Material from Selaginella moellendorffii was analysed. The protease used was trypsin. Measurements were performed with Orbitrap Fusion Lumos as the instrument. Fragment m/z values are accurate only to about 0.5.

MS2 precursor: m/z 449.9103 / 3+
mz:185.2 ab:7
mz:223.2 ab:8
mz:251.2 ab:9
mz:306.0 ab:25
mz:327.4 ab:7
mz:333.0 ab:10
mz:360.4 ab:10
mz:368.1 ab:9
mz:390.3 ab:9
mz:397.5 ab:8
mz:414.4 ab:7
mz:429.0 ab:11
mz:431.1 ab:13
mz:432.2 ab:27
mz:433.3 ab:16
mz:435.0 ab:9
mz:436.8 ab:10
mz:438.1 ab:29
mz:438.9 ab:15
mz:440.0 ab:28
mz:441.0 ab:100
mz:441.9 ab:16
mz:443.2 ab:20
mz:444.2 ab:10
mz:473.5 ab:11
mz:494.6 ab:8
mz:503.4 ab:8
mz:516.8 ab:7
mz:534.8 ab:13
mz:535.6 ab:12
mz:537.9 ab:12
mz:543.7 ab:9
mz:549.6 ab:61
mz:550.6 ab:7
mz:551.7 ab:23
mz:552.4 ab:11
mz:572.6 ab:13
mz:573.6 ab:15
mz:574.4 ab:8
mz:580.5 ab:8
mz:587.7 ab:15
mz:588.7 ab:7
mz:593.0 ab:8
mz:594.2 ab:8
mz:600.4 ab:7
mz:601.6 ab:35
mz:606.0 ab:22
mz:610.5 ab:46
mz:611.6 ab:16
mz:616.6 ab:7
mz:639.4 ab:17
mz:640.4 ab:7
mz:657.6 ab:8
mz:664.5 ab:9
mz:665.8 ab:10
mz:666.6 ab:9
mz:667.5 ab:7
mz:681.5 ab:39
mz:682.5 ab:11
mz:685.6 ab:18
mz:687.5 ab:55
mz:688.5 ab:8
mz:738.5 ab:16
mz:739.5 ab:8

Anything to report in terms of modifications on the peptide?
No.

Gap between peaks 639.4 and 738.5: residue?
The distance between the peaks is 99.1, which fits the residue mass of valine (V), 99.1.

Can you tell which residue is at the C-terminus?
Lysine (K).

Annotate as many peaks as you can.
360.4 [y4]; 473.5 [y5]; 610.5 [y6]; 306.0 [y6²⁺]; 549.6 [y10²⁺]; 606.0 [y11²⁺]; 251.2 [b2]; 639.4 [b5]; 738.5 [b6]; 601.6 [b11²⁺]; 223.2 [a2]; 611.6 [y6 isotope]; 640.4 [b5 isotope]; 739.5 [b6 isotope]

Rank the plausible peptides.
HISDWVHIGGVK
Estimated probability: 99%
Competing matches: nothing close

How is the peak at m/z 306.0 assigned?
m/z 306.0 corresponds to y6²⁺, i.e. the last 6 residues (HIGGVK), charge 2+.

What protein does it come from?
Uncharacterized protein LAF3A-1 (LAF3A-1, D8QR62), residues 308 to 319.